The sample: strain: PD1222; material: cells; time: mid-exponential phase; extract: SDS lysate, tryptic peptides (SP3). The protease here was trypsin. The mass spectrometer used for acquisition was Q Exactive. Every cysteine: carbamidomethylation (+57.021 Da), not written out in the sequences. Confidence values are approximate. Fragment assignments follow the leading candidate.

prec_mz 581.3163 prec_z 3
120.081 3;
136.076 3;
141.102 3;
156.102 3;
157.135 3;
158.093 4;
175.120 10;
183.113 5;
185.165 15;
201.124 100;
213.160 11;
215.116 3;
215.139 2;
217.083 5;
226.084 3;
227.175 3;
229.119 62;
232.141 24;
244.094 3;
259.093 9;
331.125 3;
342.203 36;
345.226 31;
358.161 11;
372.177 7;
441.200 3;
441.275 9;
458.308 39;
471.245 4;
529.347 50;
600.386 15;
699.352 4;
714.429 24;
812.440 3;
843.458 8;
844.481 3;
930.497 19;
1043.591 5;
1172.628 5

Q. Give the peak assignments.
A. y1-NH3 158.093; y1 175.120; int(LV-CO) 185.165; a2 201.124; int(LV) 213.160; y2-NH3 215.116; int(SE) 217.083; int(EN-H2O) 226.084; int(IL) 227.175; b2 229.119; y2 232.141; int(EN) 244.094; int(EE) 259.093; int(SEN) 331.125; b3 342.203; y3 345.226; int(VEE) 358.161; int(EEL) 372.177; b4 441.275; y4 458.308; int(LVEE) 471.245; y5 529.347; y6 600.386; b6 699.352; y7 714.429; b7 812.440; y8 843.458; y9 930.497; y10 1043.591; y11 1172.628

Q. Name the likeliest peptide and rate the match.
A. DILVEELSENAALLGR (prob. 0.99)